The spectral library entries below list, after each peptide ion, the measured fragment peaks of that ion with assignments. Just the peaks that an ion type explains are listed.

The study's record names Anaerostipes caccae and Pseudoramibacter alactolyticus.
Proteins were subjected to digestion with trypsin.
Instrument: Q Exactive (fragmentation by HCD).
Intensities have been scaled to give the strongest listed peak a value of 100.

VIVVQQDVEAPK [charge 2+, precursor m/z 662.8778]
[101.07 8] imm Q;
[129.10 10] y1-18;
[130.09 3] y1-17;
[147.11 7] y1;
[169.10 3] int. AP;
[171.15 17] int. VV-28;
[185.16 87] a2;
[199.14 10] int. VV;
[213.16 100] b2;
[226.16 2] y2-18;
[228.13 7] int. VQ;
[244.17 27] y2;
[257.13 3] int. QQ;
[312.23 36] b3;
[315.20 15] y3;
[327.20 5] int. VVQ;
[344.14 3] int. DVE;
[411.30 3] b4;
[444.25 13] y4;
[448.73 7] y8-18^2+;
[457.73 5] y8^2+;
[471.22 7] int. VQQD;
[543.31 8] y5;
[658.34 7] y6;
[786.40 17] y7;
[896.44 3] y8-18;
[897.43 15] y8-17;
[914.46 34] y8;
[1013.53 39] y9;
[1112.60 39] y10
Estimated probability: 99%

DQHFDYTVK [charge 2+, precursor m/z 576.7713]
[84.04 11] imm Q-17;
[84.08 63] imm K-17;
[88.04 13] a1;
[101.07 9] imm Q;
[110.07 100] imm H;
[120.08 24] imm F;
[129.10 88] y1-18;
[130.09 60] y1-17;
[136.08 29] imm Y;
[147.11 86] y1;
[173.13 6] int. TV-28;
[201.12 7] int. TV;
[216.10 6] a2;
[227.07 10] b2-17;
[244.09 16] b2;
[246.18 23] y2;
[257.14 7] int. HF-28;
[266.12 4] int. QH;
[285.13 12] int. HF;
[347.23 11] y3;
[363.14 12] b3-18;
[364.12 5] b3-17;
[381.15 33] b3;
[400.16 12] int. HFD;
[455.23 43] y7^2+;
[510.29 15] y4;
[510.74 13] y8-17^2+;
[528.22 14] b4;
[625.32 14] y5;
[643.24 18] b5;
[772.39 39] y6;
[778.31 6] a6;
[806.31 9] b6;
[889.35 19] b7-18;
[892.42 5] y7-17;
[909.44 24] y7
Estimated probability: 99%